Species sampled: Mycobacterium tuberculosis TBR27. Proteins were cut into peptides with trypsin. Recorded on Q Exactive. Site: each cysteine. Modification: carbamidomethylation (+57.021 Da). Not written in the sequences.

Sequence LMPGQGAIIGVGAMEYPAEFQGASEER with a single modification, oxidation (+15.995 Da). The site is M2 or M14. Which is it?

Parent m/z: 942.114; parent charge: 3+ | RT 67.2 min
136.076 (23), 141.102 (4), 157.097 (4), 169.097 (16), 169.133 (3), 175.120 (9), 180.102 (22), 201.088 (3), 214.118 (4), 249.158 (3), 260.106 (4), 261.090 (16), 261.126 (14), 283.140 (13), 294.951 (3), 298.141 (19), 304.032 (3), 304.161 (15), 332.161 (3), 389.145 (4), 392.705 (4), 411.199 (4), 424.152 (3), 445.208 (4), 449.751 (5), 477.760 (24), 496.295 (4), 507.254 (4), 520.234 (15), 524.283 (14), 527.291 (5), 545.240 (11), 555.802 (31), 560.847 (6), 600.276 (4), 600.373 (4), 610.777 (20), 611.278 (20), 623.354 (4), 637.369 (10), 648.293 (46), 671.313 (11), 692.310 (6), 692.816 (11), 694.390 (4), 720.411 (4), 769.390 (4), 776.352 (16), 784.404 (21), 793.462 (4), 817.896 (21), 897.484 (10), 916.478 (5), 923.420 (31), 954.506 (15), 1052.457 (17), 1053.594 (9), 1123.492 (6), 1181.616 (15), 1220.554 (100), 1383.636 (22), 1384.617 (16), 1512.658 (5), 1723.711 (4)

The modification is placed on M2, which gives LM[Oxidation]PGQGAIIGVGAMEYPAEFQGASEER. M2, not M14, is consistent with b2 at 261.126, b8 at 784.404 and b10 at 954.506.

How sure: firm
Marked peaks:
1220.554,y11
648.293,y6
923.420,y8
136.076,immonium Y
784.404,b8
611.278,y11²⁺ iso1
610.777,y11²⁺
298.141,int(PAE)
1052.457,y9
169.097,int(PA)
261.090,int(ME)
776.352,y7
520.234,y4
954.506,b10
304.161,y2
261.126,b2
524.283,int(PGQGAI)
283.140,int(PGQ)
671.313,b7
897.484,b9
175.120,y1
1123.492,y10
692.310,y12²⁺
1512.658,y13
600.276,b6
445.208,int(PAEF)
720.411,b8-CH4SO
214.118,int(GVG)
389.145,int(GAME)
411.199,int(PGQGA)
141.102,int(PA-CO)
157.097,int(GV)
260.106,int(GAM)
332.161,int(YPA)
424.152,int(MEY)
201.088,int(AE)